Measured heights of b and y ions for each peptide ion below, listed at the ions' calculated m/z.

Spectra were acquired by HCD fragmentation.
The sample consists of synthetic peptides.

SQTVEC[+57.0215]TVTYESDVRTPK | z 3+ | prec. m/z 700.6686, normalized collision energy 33
	147.113  9 <y1+>
	216.098  100 <b2+>
	244.166  21 <y2+>
	300.695  6 <y5++>
	317.146  24 <b3+>
	345.213  6 <y3+>
	401.725  3 <y7++>
	466.246  6 <y8++>
	501.314  16 <y4+>
	545.257  2 <b5+>
	547.777  8 <y9++>
	598.301  19 <y10++>
	600.383  65 <y5+>
	647.836  7 <y11++>
	698.359  19 <y12++>
	715.410  10 <y6+>
	778.375  43 <y13++>
	802.442  49 <y7+>
	842.896  67 <y14++>
	892.430  32 <y15++>
	931.484  52 <y8+>
	942.954  54 <y16++>
	1094.548  47 <y9+>
	1195.595  82 <y10+>
	1294.664  25 <y11+>
	1395.711  12 <y12+>
	1555.742  2 <y13+>

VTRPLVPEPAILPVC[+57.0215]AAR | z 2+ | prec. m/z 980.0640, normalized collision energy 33
	175.119  57 <y1+>
	201.123  7 <b2+>
	246.156  6 <y2+>
	317.193  8 <y3+>
	357.224  84 <b3+>
	477.224  4 <y4+>
	530.811  7 <b10++>
	534.305  4 <y10++>
	567.361  7 <b5+>
	587.353  7 <b11++>
	647.353  2 <y12++>
	666.430  29 <b6+>
	673.345  19 <y6+>
	786.429  9 <y7+>
	880.006  7 <y16++>
	892.525  48 <b8+>
	899.513  6 <y8+>
	930.530  3 <y17++>
	1060.615  15 <b10+>
	1067.603  72 <y10+>
	1173.699  14 <b11+>
	1196.646  3 <y11+>
	1286.783  26 <b12+>
	1293.698  100 <y12+>
	1392.767  10 <y13+>
	1482.904  4 <b14+>
	1505.851  3 <y14+>
	1602.904  54 <y15+>
	1785.009  8 <b17+>

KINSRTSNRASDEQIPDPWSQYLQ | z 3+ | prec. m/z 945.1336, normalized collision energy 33
	147.076  25 <y1+>
	260.160  14 <y2+>
	423.224  2 <y3+>
	638.314  3 <y5+>
	665.845  22 <b12++>
	730.366  7 <b13++>
	794.395  19 <b14++>
	850.937  23 <b15++>
	899.464  2 <b16++>
	901.485  1 <b8+>
	956.977  100 <b17++>
	1005.504  7 <b18++>
	1098.543  5 <b19++>
	1133.526  7 <y9+>
	1142.059  3 <b20++>
	1206.089  7 <b21++>
	1287.620  2 <b22++>
	1330.682  2 <b12+>

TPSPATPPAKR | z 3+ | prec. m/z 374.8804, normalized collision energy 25
	175.119  12 <y1+>
	199.108  34 <b2+>
	236.156  7 <y4++>
	284.682  90 <y5++>
	286.140  11 <b3+>
	303.214  2 <y2+>
	335.206  9 <y6++>
	370.724  5 <y7++>
	374.251  14 <y3+>
	383.193  2 <b4+>
	419.251  100 <y8++>
	454.230  30 <b5+>
	462.767  54 <y9++>
	471.304  94 <y4+>
	511.293  15 <y10++>
	555.277  20 <b6+>
	568.357  94 <y5+>
	669.404  21 <y6+>
	740.441  12 <y7+>
	837.494  4 <y8+>

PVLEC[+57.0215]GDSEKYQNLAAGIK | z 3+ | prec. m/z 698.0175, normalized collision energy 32
	147.113  52 <y1+>
	197.128  100 <b2+>
	260.197  13 <y2+>
	310.213  34 <b3+>
	317.218  34 <y3+>
	388.255  31 <y4+>
	439.255  14 <b4+>
	459.293  18 <y5+>
	553.322  14 <y10++>
	661.359  12 <y12++>
	686.420  24 <y7+>
	814.478  20 <y8+>
	827.399  47 <y15++>
	891.920  41 <y16++>
	948.462  76 <y17++>
	977.541  21 <y9+>
	997.996  25 <y18++>

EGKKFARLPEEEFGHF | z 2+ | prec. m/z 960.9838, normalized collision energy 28
	303.145  37 <y2+>
	315.166  2 <b3+>
	360.167  24 <y3+>
	443.261  5 <b4+>
	507.235  17 <y4+>
	590.330  3 <b5+>
	636.278  8 <y5+>
	661.367  2 <b6+>
	707.870  3 <b12++>
	765.320  6 <y6+>
	781.404  2 <b13++>
	803.904  6 <y13++>
	809.915  11 <b14++>
	817.468  7 <b7+>
	867.952  4 <y14++>
	878.444  100 <b15++>
	896.462  17 <y15++>
	930.552  12 <b8+>
	991.416  16 <y8+>
	1104.500  5 <y9+>
	1156.647  8 <b10+>
	1260.601  2 <y10+>
	1285.690  9 <b11+>
	1331.638  6 <y11+>
	1414.733  12 <b12+>
	1478.706  9 <y12+>
	1561.801  10 <b13+>
	1606.801  2 <y13+>
	1618.822  15 <b14+>

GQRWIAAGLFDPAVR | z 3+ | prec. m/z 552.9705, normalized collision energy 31
	175.119  5 <y1+>
	186.087  1 <b2+>
	221.642  16 <y4++>
	264.638  1 <b4++>
	274.187  1 <y2+>
	279.156  2 <y5++>
	321.180  1 <b5++>
	342.188  2 <b3+>
	345.224  3 <y3+>
	352.690  2 <y6++>
	356.698  1 <b6++>
	409.232  1 <y7++>
	420.727  4 <b8++>
	442.277  100 <y4+>
	473.261  1 <y9++>
	477.269  2 <b9++>
	528.268  3 <b4+>
	550.804  1 <b10++>
	557.304  21 <y5+>
	641.352  5 <b5+>
	658.362  1 <y12++>
	704.373  30 <y6+>
	712.389  8 <b6+>
	736.412  1 <y13++>
	783.426  7 <b7+>
	800.441  1 <y14++>
	817.457  3 <y7+>
	840.448  22 <b8+>
	874.478  9 <y8+>
	945.515  4 <y9+>
	953.532  10 <b9+>
	1016.552  2 <y10+>
	1100.600  1 <b10+>
	1215.627  1 <b11+>

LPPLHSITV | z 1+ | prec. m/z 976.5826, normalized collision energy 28
	211.144  11 <b2+>
	308.197  12 <b3+>
	556.309  33 <y5+>
	558.340  47 <b5+>
	645.372  47 <b6+>
	758.456  62 <b7+>
	766.446  33 <y7+>
	859.504  34 <b8+>
	863.499  100 <y8+>

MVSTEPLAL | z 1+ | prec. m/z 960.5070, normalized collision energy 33
	132.102  3 <y1+>
	203.139  15 <y2+>
	231.116  48 <b2+>
	316.223  10 <y3+>
	413.276  100 <y4+>
	419.196  5 <b4+>
	548.238  7 <b5+>
	645.291  4 <b6+>

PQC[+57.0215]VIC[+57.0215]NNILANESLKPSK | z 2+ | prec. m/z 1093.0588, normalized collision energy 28
	147.113  6 <y1+>
	226.119  32 <b2+>
	331.198  100 <y3+>
	386.149  52 <b3+>
	459.293  29 <y4+>
	485.218  63 <b4+>
	598.302  44 <b5+>
	659.409  15 <y6+>
	758.332  17 <b6+>
	788.451  9 <y7+>
	872.375  9 <b7+>
	902.494  25 <y8+>
	973.531  39 <y9+>
	980.503  30 <y17++>
	986.418  13 <b8+>
	1086.615  49 <y10+>
	1099.502  32 <b9+>
	1199.699  13 <y11+>
	1212.586  19 <b10+>
	1283.624  17 <b11+>
	1313.742  25 <y12+>
	1427.785  23 <y13+>
	1587.816  58 <y14+>
	1700.900  33 <y15+>
	1799.968  14 <y16+>
	1854.920  18 <b16+>
	1959.999  10 <y17+>

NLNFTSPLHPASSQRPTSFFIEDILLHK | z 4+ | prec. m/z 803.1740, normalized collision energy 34
	147.113  21 <y1+>
	228.134  100 <b2+>
	284.172  88 <y2+>
	342.177  28 <b3+>
	397.256  29 <y3+>
	489.246  12 <b4+>
	510.340  16 <y4+>
	623.424  13 <y5+>
	729.392  8 <y19+++>
	738.451  6 <y6+>
	775.078  9 <y20+++>
	845.124  15 <y22+++>
	867.493  12 <y7+>
	874.134  15 <y23+++>
	907.817  8 <y24+++>
	956.840  6 <y25+++>
	994.854  9 <y26+++>
	1009.539  6 <y17++>
	1045.057  8 <y18++>
	1093.584  79 <y19++>
	1162.113  11 <y20++>
	1267.182  16 <y22++>
	1310.698  7 <y23++>
	1350.674  7 <b24++>

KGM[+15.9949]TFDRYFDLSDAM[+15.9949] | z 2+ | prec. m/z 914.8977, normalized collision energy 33
	166.053  100 <y1+>
	186.124  6 <b2+>
	237.090  57 <y2+>
	333.159  3 <b3+>
	352.117  12 <y3+>
	439.149  13 <y4+>
	552.233  5 <y5+>
	581.771  4 <b9++>
	639.285  32 <b10++>
	695.827  9 <b11++>
	696.302  12 <b6+>
	739.343  4 <b12++>
	796.856  39 <b13++>
	832.375  11 <b14++>
	852.403  5 <b7+>
	1133.493  4 <y9+>
	1162.535  4 <b9+>
	1277.562  14 <b10+>
	1390.646  4 <b11+>
	1592.705  4 <b13+>